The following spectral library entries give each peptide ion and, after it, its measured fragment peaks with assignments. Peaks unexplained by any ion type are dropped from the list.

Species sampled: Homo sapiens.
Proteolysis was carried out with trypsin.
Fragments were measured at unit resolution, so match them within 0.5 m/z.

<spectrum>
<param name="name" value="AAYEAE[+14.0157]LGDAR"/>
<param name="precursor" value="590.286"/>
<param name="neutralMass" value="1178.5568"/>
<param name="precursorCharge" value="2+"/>
<mz>175.11 246.15 288.26 306.19 361.26 417.10 418.27 419.23 435.05 488.28 506.11 519.36 531.17 581.11 649.38 650.28 674.34 675.30 745.51 762.32 763.28 819.25 820.37 874.46 875.40 934.21 1037.35</mz>
<intensity>21 314 31 25 252 36 999 58 102 76 97 573 438 362 155 47 433 47 395 859 123 370 36 195 55 106 78</intensity>
<label>"y1" "y2" "b3-18" "b3" "y3" "b4-18" "y4" "y4+i" "b4" "b5-18" "b5" "y9^2" "y5" "precursor-18^2" "b6" "b6+i" "y6" "y6+i" "y7" "b7" "b7+i" "b8" "b8+i" "y8" "y8+i" "b9" "y9"</label>
</spectrum>
Match probability: 90%

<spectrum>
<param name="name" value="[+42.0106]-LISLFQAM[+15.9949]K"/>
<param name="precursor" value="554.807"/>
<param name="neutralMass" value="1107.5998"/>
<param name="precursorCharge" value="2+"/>
<mz>241.04 251.17 269.08 338.18 365.20 451.06 477.43 493.16 640.33 744.49 753.54 840.34 841.50 962.45</mz>
<intensity>38 54 79 34 20 90 63 90 92 25 58 999 146 81</intensity>
<label>"a2" "b2-18" "b2" "b3-18" "y3" "b4-18" "y8^2" "y4" "y5" "b6" "y6" "y7" "y7+i" "b8"</label>
</spectrum>
Match probability: 85%